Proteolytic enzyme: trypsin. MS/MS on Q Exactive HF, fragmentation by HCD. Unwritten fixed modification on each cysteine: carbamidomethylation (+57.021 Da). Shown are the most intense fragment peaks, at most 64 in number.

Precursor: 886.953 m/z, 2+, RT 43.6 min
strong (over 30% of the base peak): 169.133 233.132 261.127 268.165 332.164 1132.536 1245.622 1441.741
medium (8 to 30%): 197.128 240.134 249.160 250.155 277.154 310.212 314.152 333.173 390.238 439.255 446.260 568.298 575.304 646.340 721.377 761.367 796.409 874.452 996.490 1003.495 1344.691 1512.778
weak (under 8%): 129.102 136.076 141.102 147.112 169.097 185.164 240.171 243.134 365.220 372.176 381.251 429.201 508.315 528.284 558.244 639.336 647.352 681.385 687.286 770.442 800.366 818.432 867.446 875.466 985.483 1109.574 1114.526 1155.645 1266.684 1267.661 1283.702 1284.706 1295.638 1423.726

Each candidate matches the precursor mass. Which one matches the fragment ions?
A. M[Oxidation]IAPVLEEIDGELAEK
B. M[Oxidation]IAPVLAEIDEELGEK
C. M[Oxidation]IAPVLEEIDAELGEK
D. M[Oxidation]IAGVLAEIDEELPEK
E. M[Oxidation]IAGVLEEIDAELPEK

C, i.e. M[Oxidation]IAPVLEEIDAELGEK. Count the b and y ions that match: 14 for A, 13 for B, 17 for C, 6 for D and 6 for E.

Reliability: high
Ions assigned:
| m/z | ion |
|---|---|
| 332.164 | b3 |
| 1441.741 | y13 |
| 261.127 | b2 |
| 233.132 | a2 |
| 1245.622 | y11 |
| 268.165 | b3-CH4SO |
| 1132.536 | y10 |
| 197.128 | b2-CH4SO |
| 646.340 | y6 |
| 761.367 | y7 |
| 1003.495 | y9 |
| 1512.778 | y14 |
| 446.260 | y4 |
| 874.452 | y8 |
| 333.173 | y3 |
| 568.298 | internal PVLEE |
| 1344.691 | y12 |
| 721.377 | y13++ |
| 310.212 | internal PVL |
| 439.255 | internal PVLE |
| 575.304 | y5 |
| 314.152 | b3-H2O |
| 141.102 | internal AP-CO |
| 681.385 | internal PVLEEI |
| 169.097 | internal AP |
| 1423.726 | y13-H2O |
| 1114.526 | y10-H2O |
| 528.284 | b5 |
| 372.176 | internal LEE |
| 243.134 | internal LE |
| 985.483 | y9-H2O |
| 147.112 | y1 |
| 129.102 | y1-H2O |
| 429.201 | internal EIDA |
| 365.220 | b4-CH4SO |
| 381.251 | internal IAPV |